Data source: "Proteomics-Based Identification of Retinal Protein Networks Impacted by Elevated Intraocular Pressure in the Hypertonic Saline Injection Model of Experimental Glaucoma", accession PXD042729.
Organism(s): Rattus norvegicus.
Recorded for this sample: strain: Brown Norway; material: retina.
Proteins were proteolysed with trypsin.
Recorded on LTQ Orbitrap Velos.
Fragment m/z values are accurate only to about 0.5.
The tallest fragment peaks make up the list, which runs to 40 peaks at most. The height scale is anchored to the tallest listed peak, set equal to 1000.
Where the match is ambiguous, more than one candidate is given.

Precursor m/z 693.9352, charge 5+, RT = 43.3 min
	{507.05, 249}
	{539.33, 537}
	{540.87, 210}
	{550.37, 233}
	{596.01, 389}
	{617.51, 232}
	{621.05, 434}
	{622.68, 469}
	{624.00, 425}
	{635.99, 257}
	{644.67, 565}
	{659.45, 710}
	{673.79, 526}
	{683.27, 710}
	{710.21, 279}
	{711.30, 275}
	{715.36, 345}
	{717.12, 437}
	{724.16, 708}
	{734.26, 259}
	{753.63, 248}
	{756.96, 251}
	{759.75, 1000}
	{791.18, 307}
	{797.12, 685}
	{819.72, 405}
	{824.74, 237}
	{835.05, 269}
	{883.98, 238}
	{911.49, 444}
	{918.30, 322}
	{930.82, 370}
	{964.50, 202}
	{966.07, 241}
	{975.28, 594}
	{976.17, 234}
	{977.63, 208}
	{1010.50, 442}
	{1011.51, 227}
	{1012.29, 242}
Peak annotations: 659.45 = y5 | 550.37 = y9^2+ | 624.00 = y10^2+ | 835.05 = y23^3+ | 964.50 = b8 | 539.33 = b9^2+ | 596.01 = b10^2+ | 975.28 = b18^2+ | 1010.50 = b19^2+ | 717.12 = b20^3+ | 966.07 = b18-H2O^2+
Assignment: YGSHKDLYILMSHTSGSAAEAFAHTMQDLQR - 0.90
Chemical formula: C150H229N43O48S2; Theoretical neutral mass: 3464.6242 Da; Precursor mass error: +4.5 ppm; Bond coverage: 9 of 30; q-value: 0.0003; Source protein: Retinol-binding protein 3 (Rbp3, G3V8Q4); Position in protein: 832-862; Precursor neutral mass: 3464.640 Da; Order not fixed by the main ion series: Y1-Y8, M11-A18, A23-M26, Q27-R31